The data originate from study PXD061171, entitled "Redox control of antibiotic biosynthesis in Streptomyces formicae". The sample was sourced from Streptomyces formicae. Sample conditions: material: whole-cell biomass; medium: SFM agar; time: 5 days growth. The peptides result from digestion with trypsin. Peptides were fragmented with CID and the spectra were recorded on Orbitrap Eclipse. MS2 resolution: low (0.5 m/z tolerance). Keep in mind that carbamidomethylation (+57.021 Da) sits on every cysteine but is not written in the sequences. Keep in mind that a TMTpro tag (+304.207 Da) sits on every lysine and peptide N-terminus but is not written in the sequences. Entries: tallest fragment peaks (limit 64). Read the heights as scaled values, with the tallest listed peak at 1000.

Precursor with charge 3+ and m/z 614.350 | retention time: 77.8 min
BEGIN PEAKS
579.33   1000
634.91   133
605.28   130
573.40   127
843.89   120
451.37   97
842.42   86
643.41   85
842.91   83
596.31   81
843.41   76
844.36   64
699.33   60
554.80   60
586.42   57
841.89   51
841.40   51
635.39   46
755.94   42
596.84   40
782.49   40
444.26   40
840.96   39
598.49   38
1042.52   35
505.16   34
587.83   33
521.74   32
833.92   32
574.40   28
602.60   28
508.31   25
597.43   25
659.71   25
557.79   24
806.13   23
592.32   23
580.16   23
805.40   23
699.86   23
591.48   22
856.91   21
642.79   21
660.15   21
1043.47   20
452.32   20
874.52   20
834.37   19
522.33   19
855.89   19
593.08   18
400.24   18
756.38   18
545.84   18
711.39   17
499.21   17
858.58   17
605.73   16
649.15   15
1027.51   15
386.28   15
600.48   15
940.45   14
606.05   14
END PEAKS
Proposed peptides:
1) RPGLAPAWDELVGR	99%
Modified residues: only the fixed ones
Calculated monoisotopic mass: 1840.0280 Da
Intensity explained: 21%
Cleavages seen: 6 of 13
From protein: non-specific serine/threonine protein kinase (KY5_8007c, A0A291QNH2)
Protein positions: 242-255
Protein's organism: Streptomyces formicae
Neutral mass: 1840.028 Da
Stretches of unproven order: R1-A5, P6-D9
Fragment assignments: 444.26: y4 | 521.74: y9(2+) | 573.40: y5 | 574.40: y5 M+1 | 605.28: y11-17(2+) or y11-18(2+) | 634.91: b9(2+) | 699.33: b10(2+) | 755.94: b11(2+) | 782.49: b5-17 | 805.40: b12(2+) | 833.92: b13(2+) | 1042.52: y9 | 1043.47: y9 M+1